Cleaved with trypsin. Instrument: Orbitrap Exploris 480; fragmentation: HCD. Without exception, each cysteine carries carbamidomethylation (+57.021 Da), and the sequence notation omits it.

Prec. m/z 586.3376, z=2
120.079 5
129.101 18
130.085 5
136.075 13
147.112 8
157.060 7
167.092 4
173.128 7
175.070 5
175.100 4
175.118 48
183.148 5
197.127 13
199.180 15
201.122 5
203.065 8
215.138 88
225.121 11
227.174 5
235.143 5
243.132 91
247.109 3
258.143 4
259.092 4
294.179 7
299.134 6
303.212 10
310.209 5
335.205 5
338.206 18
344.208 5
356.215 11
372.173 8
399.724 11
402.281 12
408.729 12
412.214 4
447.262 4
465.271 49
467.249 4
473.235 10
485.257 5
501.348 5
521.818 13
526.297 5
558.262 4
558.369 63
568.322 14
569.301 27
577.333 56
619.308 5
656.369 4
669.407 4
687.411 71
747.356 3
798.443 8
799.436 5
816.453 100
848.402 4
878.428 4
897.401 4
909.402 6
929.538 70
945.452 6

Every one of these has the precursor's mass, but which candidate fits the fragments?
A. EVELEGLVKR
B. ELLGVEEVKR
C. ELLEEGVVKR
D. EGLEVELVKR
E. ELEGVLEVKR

C - ELLEEGVVKR.

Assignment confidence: very strong, 99%
Matched peaks:
ion	m/z
y(1)	175.118
y(2)	303.212
y(3)	402.281
y(4)	501.348
y(5)	558.369
y(6)	687.411
y(6)++	344.208
y(7)	816.453
y(7)++	408.729
y(8)	929.538
y(8)++	465.271
y(9)++	521.818
b(2)	243.132
b(3)	356.215
b(4)	485.257
y(6)-H2O	669.407
y(6)-H2O++	335.205
y(7)-H2O	798.443
y(7)-H2O++	399.724
b(2)-H2O	225.121
b(3)-H2O	338.206
b(4)-H2O	467.249
a(2)	215.138
p-H2O++	577.333
internal-LL-CO	199.180
internal-LL	227.174
internal-EE	259.092
internal-LEE	372.173